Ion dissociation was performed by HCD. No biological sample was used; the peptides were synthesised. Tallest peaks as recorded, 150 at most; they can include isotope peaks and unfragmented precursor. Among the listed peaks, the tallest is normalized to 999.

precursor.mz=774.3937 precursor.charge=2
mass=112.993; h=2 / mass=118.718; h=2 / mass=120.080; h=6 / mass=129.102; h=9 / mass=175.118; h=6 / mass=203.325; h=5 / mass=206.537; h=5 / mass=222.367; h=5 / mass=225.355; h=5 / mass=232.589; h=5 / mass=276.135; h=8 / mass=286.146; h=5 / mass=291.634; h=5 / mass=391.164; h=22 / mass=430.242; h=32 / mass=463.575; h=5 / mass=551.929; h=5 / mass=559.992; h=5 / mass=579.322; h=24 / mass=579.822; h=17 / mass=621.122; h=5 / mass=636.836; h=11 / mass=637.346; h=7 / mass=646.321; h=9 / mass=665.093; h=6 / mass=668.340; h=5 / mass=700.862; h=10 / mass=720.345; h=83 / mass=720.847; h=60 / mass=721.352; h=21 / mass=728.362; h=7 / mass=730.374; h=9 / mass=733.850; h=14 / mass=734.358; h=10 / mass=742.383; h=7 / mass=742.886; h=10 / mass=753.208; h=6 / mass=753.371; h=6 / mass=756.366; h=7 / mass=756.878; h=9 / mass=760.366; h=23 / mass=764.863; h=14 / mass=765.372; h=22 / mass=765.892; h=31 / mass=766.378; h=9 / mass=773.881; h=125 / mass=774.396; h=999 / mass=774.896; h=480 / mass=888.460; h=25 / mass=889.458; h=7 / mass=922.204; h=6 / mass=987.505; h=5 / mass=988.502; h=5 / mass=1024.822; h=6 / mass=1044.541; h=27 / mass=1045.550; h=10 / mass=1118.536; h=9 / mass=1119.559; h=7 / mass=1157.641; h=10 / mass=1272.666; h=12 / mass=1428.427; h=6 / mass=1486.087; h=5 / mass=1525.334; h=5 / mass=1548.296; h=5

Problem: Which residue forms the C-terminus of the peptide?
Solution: Arginine, written R.

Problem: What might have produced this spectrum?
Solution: FQDLGVKNSEPSAR (confidence 99%)

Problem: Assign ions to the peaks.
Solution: 175.118 y1, 430.242 y4, 646.321 y6, 760.366 y7, 888.460 y8, 1044.541 y10, 1157.641 y11, 579.322 y11(2+), 1272.666 y12, 636.836 y12(2+), 700.862 y13(2+), 276.135 b2, 391.164 b3, 1118.536 b10, 765.892 p-NH3(2+), 774.396 p(2+), 120.080 imm F, 579.822 y11(2+) M+1, 774.896 p(2+) M+1, 889.458 y8 M+1, 1045.550 y10 M+1

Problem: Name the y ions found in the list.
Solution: y1, y4, y6, y7, y8, y10, y11, y12 and y13.

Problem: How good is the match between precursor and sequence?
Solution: m/z calculated: 774.3943. Resulting error: -0.7 ppm.

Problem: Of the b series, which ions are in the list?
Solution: b2, b3 and b10.

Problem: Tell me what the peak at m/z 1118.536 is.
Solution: m/z: 1118.536 | Ion: b10 | Description: the first 10 residues (FQDLGVKNSE), charge 1+